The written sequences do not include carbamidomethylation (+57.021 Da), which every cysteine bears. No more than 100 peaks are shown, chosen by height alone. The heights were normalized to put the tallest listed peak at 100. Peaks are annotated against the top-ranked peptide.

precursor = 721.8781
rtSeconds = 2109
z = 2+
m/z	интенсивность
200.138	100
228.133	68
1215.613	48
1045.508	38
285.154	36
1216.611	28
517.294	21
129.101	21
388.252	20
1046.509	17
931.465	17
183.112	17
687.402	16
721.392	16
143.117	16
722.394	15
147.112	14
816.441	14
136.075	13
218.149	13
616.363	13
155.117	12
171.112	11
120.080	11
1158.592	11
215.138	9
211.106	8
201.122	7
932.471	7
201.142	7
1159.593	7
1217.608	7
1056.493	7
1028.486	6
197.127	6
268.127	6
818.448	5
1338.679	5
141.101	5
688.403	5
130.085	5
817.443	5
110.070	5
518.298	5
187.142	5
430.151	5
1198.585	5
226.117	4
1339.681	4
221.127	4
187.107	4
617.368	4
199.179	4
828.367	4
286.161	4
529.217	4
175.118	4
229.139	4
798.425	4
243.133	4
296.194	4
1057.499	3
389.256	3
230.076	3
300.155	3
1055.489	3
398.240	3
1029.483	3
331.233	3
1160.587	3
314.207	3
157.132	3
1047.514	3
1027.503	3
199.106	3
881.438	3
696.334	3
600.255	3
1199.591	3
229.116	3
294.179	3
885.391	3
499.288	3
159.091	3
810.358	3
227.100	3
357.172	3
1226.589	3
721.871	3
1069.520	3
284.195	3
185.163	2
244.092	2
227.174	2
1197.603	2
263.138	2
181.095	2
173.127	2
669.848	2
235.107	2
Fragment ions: 147.11 (y1 +K), 218.15 (y2 +A), 331.23 (y3 +L), 388.25 (y4 +G), 517.29 (y5 +E), 616.36 (y6 +V), 687.40 (y7 +A), 816.44 (y8 +E), 931.47 (y9 +D), 1045.51 (y10 +N), 1158.59 (y11 +L), 1215.61 (y12 +G), 228.13 (b2 +NL), 285.15 (b3 +G), 398.24 (b4 +L), 1055.49 (b10), 129.10 (y1-H2O), 130.09 (y1-NH3), 201.12 (y2-NH3), 314.21 (y3-NH3), 499.29 (y5-H2O), 798.43 (y8-H2O), 1027.50 (y10-H2O), 1028.49 (y10-NH3), 1197.60 (y12-H2O), 1198.59 (y12-NH3), 211.11 (b2-NH3), 268.13 (b3-NH3), 810.36 (b8-NH3), 200.14 (a2), 721.87 (p^2), 143.12 (int. LG-CO), 171.11 (int. LG), 229.12 (int. VE), 230.08 (int. ND), 284.20 (int. LGL), 300.16 (int. EAV), 357.17 (int. AVEG), 430.15 (int. NDEA), 201.14 (a2 13C), 389.26 (y4 13C), 518.30 (y5 13C), 617.37 (y6 13C), 688.40 (y7 13C), 817.44 (y8 13C), 932.47 (y9 13C), 1029.48 (y10-NH3 13C), 1046.51 (y10 13C), 1047.51 (y10 13C2), 1159.59 (y11 13C), 1160.59 (y11 13C2), 1199.59 (y12-NH3 13C), 1216.61 (y12 13C), 1217.61 (y12 13C2)
Best match: NLGLNDEAVEGLAK
Posterior probability: 99%
Mods: none
Monoisotopic mass: 1441.7413 Da
Intensity explained: 75%
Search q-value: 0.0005
Precursor neutral mass: 1441.742 Da

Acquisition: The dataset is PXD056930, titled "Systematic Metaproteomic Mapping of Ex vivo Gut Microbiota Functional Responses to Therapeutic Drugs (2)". Cleavage enzyme: trypsin. The measurements used Orbitrap Exploris 480 as the mass spectrometer and HCD for fragmentation.